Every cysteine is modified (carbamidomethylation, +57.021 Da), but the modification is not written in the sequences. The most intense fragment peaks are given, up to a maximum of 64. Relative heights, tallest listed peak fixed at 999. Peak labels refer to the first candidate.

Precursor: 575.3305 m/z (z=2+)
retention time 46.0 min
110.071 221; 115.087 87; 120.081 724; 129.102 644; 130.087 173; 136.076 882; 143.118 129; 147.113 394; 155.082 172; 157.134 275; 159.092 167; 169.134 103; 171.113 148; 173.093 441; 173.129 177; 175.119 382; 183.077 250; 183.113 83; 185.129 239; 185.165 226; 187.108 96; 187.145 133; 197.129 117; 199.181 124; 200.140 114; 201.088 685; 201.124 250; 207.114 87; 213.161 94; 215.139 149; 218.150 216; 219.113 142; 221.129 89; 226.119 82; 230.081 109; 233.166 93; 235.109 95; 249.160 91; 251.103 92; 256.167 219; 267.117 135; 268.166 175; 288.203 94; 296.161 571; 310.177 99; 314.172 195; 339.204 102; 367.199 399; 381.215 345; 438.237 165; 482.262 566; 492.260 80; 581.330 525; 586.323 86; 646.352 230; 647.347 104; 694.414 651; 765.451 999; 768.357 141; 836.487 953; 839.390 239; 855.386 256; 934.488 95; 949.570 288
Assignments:
ion	m/z
y1-18	129.102
y1-17	130.087
immonium Y	136.076
y1	147.113
AL-28 internal	157.134
a2	173.093
b2-18	183.077
AL internal	185.129
LV-28 internal	185.165
y2-18	200.140
b2	201.088
y2-17	201.124
YA-28 internal	207.114
LV internal	213.161
y2	218.150
YA internal	235.109
ALA internal	256.167
b3-18	296.161
b3	314.172
b4-18	367.199
y3	381.215
b5-18	438.237
y4	482.262
y5	581.330
y6	694.414
y7	765.451
y8	836.487
y9	949.570
Candidate: EALAALVTYAK (0.99)
Chemical formula: C53H88N12O16
Mass error: +2.0 ppm
Cleavages seen: 9 of 10
Stretches of unproven order: E1-A2

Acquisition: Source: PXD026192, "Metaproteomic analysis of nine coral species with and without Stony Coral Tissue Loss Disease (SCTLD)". Digested with trypsin. Mass spectrometer: Orbitrap Fusion Lumos.